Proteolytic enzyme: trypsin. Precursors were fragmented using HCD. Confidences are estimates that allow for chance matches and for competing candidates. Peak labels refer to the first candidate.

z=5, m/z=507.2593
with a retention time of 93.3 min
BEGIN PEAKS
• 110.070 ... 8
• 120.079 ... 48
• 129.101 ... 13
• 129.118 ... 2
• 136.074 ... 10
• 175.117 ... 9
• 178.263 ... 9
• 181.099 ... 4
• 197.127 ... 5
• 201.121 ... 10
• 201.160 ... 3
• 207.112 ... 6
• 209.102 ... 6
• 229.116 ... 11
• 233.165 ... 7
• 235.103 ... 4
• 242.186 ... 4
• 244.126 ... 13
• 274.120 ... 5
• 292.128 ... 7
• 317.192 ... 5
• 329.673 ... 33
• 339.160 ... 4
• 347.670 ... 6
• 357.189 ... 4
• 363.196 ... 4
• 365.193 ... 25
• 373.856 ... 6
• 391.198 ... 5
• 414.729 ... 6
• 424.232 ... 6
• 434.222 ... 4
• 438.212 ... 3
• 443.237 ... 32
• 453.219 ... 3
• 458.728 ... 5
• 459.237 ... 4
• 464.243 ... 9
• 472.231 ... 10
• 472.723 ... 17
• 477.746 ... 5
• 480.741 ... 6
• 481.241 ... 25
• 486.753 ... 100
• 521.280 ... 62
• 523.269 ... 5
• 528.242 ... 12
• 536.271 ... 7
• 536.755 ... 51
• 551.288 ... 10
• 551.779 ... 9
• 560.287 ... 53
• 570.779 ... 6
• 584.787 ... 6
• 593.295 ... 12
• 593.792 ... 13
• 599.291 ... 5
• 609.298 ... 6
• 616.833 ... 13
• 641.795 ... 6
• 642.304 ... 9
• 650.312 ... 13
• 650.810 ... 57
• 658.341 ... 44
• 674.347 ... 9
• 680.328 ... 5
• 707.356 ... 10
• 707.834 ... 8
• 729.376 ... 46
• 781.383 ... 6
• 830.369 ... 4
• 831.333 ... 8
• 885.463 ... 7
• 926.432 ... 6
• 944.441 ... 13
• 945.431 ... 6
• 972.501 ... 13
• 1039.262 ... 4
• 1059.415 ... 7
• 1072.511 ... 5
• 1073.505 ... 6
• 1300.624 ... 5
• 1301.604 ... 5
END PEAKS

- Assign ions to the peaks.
  175.117 is y1 +R; 317.192 is y3 +AA; 521.280 is y5 +GF; 658.341 is y6 +H; 329.673 is y6(2+); 729.376 is y7 +A; 365.193 is y7(2+); 414.729 is y8(2+) +V; 885.463 is y9 +G; 443.237 is y9(2+); 972.501 is y10 +S; 486.753 is y10(2+); 560.287 is y11(2+) +F; 373.856 is y11(3+); 616.833 is y12(2+) +L; 674.347 is y13(2+) +D; 242.186 is b2 +LK; 609.298 is b5 +DN(deam)H; 680.328 is b6 +A; 781.383 is b7 +T; 391.198 is b7(2+); 944.441 is b8 +Y; 472.723 is b8(2+); 1072.511 is b9 +Q; 536.755 is b9(2+); 593.295 is b10(2+) +L; 1300.624 is b11 +D; 650.810 is b11(2+); 707.356 is b12(2+) +L; 477.746 is y10-H2O(2+); 551.288 is y11-H2O(2+); 551.779 is y11-NH3(2+); 926.432 is b8-H2O; 528.242 is b9-NH3(2+); 584.787 is b10-NH3(2+); 641.795 is b11-H2O(2+); 642.304 is b11-NH3(2+); 201.121 is internal-LD-CO; 209.102 is internal-HA; 229.116 is internal-LD; 244.126 is internal-KD; 292.128 is internal-YQ; 110.070 is imm H; 120.079 is imm F; 136.074 is imm Y; 593.792 is b10(2+) isotope; 1073.505 is b9 isotope

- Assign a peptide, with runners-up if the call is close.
  LKDN(deam)HATYQLDLFSGVAHGFAAR (probable, 95%)

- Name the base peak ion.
  The peak at m/z 486.753 is y10(2+): the last 10 residues (SGVAHGFAAR), charge 2+.

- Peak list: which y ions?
  y1, y3, y5, y6, y7, y8, y9, y10, y11, y12 and y13.